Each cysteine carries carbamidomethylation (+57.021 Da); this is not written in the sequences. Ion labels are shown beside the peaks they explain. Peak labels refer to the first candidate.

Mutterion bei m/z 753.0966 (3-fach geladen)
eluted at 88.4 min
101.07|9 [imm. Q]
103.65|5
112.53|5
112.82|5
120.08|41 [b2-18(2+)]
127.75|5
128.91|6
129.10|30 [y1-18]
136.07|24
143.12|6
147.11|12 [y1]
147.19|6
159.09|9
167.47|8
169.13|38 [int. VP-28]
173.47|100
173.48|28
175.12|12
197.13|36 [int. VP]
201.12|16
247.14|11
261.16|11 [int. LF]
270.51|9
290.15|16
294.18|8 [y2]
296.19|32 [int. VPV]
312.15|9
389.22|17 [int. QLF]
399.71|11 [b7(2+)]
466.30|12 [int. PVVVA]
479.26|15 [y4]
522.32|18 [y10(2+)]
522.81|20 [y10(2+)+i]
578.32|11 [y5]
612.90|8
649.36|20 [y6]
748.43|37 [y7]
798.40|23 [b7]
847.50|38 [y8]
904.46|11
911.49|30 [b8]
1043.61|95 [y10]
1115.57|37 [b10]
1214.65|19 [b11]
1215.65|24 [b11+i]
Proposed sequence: KQVENAQLFGVPVVVAVNAFK, secure, 99%
PTMs: none; Error: +2.2 ppm; Explained intensity: 68%; Protein match: Glycoprotein hormones alpha chain (ROHU_006171, A0A498MS17); Position in protein: 896-916; Taxon: Labeo rohita; Measured neutral mass: 2256.268 Da; Residues whose order the peaks leave open: K1-Q7, F9-G10, P12-V13, N18-A19

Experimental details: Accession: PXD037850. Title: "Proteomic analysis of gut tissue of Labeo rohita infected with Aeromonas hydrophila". Biological source: Labeo rohita. Sample conditions: material: intestine tissue; treatment: vehicle (PBS injection); time: 48 hours post infection. The proteins underwent trypsin digestion. Acquisition details: instrument Orbitrap Fusion, fragmentation HCD.